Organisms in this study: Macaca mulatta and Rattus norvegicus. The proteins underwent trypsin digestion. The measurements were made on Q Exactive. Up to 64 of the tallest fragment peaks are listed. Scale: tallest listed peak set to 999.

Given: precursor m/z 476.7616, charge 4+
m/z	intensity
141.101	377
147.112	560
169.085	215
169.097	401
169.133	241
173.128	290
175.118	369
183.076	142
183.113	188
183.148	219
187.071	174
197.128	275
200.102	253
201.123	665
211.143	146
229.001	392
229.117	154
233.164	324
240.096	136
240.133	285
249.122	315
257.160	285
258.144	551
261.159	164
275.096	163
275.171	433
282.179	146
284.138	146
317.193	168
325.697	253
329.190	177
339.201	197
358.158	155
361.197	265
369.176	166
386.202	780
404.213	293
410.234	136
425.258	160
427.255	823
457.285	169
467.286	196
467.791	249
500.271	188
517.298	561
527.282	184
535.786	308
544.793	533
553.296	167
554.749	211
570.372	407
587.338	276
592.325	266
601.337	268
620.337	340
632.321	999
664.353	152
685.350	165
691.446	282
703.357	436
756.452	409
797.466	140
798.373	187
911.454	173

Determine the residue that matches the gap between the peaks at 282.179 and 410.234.
gap=128.055; residue=glutamine (Q); residue mass=128.059

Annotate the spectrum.
y1 +K = 147.112; y2 +Q = 275.171; y3 +E = 404.213; y4 +L = 517.298; y5 +D = 632.321; y6 +A = 703.357; b2 +AP = 169.097; b3 +L = 282.179; b4 +Q = 410.234; b10++ = 544.793; b11++ +L = 601.337; y2-H2O = 257.160; y2-NH3 = 258.144; y3-H2O = 386.202; y4-NH3 = 500.271; y6-H2O = 685.350; b5-NH3++ = 261.159; b10-H2O++ = 535.786; b11-H2O++ = 592.325; a2 = 141.101; internal SL-CO = 173.128; internal SL-H2O = 183.113; internal PL-CO = 183.148; internal AD = 187.071; internal SL = 201.123; internal PL = 211.143; internal DL = 229.117; internal PLQ = 339.201; internal DLE = 358.158

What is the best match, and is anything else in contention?
APLQKPHQTSLADLEQK
Certainty: 99%

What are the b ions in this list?
b2, b3, b4, b10 and b11.